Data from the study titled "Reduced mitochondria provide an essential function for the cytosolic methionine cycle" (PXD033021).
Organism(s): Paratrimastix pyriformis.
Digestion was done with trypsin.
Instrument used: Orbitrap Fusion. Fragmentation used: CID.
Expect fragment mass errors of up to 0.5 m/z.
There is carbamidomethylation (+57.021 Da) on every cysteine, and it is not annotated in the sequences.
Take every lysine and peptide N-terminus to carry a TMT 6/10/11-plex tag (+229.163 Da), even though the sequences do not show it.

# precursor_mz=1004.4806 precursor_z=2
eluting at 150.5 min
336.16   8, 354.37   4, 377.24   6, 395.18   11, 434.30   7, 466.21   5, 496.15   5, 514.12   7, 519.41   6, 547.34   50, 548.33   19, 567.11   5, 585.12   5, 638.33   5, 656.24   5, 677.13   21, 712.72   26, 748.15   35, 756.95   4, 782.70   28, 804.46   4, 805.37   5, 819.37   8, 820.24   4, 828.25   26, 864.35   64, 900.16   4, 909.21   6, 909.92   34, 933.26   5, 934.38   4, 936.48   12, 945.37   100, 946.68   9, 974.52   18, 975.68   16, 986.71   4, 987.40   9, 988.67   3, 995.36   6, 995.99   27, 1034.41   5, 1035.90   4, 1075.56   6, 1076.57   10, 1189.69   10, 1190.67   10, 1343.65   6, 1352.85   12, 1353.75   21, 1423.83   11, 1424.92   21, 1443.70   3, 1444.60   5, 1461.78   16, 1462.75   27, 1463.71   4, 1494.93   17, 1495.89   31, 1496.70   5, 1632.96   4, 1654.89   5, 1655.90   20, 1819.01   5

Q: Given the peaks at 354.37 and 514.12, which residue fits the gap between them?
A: A residue mass of 160.03, that of cysteine (C) with carbamidomethylation, matches the observed gap of 159.75.

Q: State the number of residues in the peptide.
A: Its length is 16 residues.

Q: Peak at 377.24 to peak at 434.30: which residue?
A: The separation is 57.06, consistent with glycine (G) at residue mass 57.02.

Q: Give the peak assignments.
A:
mz,ion
336.16,y3-H2O
354.37,y3
377.24,b1
434.30,b2
496.15,y4-H2O
514.12,y4
519.41,a3
547.34,b3
548.33,b3+i
585.12,y5
638.33,y6-H2O
656.24,y6
804.46,b5
819.37,y7
820.24,y7+i
946.68,a7
974.52,b7
1034.41,y9
1075.56,b8
1189.69,b9
1352.85,b10
1423.83,b11
1443.70,y13-H2O
1444.60,y13-NH3
1461.78,y13
1494.93,b12
1654.89,b13

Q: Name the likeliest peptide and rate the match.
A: FGLPCGLTNYAACYAT (confidence 99%)

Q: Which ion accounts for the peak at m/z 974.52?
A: Peak at m/z 974.52, assigned b7: the first 7 residues (FGLPCGL), charge 1+.

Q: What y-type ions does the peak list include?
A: y3, y4, y5, y6, y7, y9 and y13.